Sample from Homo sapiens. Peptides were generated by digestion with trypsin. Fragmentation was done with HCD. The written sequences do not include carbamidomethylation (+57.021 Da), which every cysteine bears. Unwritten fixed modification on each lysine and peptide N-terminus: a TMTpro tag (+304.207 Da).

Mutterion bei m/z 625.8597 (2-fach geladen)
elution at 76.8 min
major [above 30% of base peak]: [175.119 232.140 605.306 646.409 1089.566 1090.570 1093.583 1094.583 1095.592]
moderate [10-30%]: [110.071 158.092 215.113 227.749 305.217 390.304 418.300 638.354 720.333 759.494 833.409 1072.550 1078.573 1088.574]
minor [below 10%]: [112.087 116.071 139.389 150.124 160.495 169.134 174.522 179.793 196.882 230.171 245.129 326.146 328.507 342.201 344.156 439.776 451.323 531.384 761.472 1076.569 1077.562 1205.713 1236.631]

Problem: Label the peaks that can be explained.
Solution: immonium R-17 (112.087); y1-17 (158.092); y1 (175.119); y2-17 (215.113); y2 (232.140); int LDL (342.201); y3-17 (344.156); a1 (390.304); b1 (418.300); b2 (531.384); y5 (605.306); b3 (646.409); y6 (720.333); b4 (759.494)

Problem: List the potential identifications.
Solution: ILDLMEGR (99%)

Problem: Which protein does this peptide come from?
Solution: POC1 centriolar protein homolog A (POC1A, Q8NBT0), residues 255 to 262.

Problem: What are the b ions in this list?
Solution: b1, b2, b3 and b4.